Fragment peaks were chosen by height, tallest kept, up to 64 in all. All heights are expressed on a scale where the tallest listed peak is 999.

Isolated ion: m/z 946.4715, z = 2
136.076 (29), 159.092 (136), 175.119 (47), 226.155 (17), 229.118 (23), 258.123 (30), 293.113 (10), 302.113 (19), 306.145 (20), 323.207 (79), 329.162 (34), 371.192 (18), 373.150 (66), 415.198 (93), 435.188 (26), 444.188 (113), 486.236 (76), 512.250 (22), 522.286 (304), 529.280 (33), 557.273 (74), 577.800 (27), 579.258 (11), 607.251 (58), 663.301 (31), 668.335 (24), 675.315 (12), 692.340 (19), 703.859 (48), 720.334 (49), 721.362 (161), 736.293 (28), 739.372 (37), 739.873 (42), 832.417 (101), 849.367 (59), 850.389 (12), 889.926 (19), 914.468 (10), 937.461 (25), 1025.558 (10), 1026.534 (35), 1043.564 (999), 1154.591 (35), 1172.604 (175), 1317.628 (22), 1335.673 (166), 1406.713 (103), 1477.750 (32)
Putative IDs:
- IDWAAYEPPKPSFSGAR (prob. 99%)
Modifications: none; Molecular formula: C88H126N22O25; Matched intensity: 94%; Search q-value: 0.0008; Source protein: Methionine synthase (EHO51_14130, A0A3G8M702); Residues: 921-937; Precursor neutral mass: 1890.928 Da; Order not fixed by the main ion series: P8-K10, P11-A16
Peak identities: imm(Y) 136.076, imm(W) 159.092, y1 175.119, int PK 226.155, b2 229.118, int WA 258.123, int YE 293.113, int DW 302.113, int AAY 306.145, int PPK 323.207, int WAA 329.162, int DWA 373.150, b3 415.198, int AAYE 435.188, int DWAA 444.188, b4 486.236, y10++ 522.286, a5 529.280, b5 557.273, y11-H2O++ 577.800, y12++ 668.335, a6 692.340, y13++ 703.859, b6 720.334, y7 721.362, y14++ 739.372, y14++ isotope 739.873, y15++ 832.417, b7 849.367, y16++ 889.926, parent-H2O++ 937.461, y10-H2O 1025.558, y10-NH3 1026.534, y10 1043.564, y11-H2O 1154.591, y11 1172.604, y12 1335.673, y13 1406.713, y14 1477.750

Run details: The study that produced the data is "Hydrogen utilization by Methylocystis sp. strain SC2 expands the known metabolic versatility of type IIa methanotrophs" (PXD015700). Sample source (organism): Methylocystis hydrogenophila. Sample details: strain: SC2; material: cells. Enzymatic digestion was performed using trypsin. MS/MS acquired on Q Exactive.